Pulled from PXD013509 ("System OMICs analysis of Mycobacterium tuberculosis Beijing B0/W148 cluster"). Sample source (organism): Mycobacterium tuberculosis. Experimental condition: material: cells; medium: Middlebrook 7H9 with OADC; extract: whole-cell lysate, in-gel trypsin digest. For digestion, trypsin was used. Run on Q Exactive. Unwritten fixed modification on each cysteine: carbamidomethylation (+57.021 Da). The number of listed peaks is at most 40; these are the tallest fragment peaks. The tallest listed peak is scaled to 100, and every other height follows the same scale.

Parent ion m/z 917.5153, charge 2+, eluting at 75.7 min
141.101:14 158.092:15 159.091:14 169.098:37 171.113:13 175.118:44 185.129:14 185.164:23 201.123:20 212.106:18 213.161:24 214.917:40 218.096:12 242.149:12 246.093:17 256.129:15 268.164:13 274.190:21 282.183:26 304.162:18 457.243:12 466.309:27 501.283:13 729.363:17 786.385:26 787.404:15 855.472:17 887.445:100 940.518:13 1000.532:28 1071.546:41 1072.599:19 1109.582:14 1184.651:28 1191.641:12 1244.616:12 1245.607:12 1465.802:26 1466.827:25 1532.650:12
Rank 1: LSPAPALLALPAAESAWR
How sure: 90%
Modifications: none
Molecular formula: C85H136N22O23
Theoretical neutral mass: 1833.0149 Da
Intensity explained: 41%
Bond coverage: 7 of 17
Source protein: Putative inactive phenolphthiocerol synthesis polyketide synthase type I Pks1 (pks1, P96285)
Protein positions: 886-903
Neutral mass: 1833.016 Da
Order not fixed by the main ion series: L1-S2, P3-A4, P5-L7, P11-W17
Peak assignments: {"158.092": "y_1-NH3", "159.091": "immonium W", "175.118": "y_1", "201.123": "b_2", "256.129": "internal-SPA", "282.183": "internal-PAL", "887.445": "y_8", "1000.532": "y_9", "1071.546": "y_10", "1184.651": "y_11", "1465.802": "y_14"}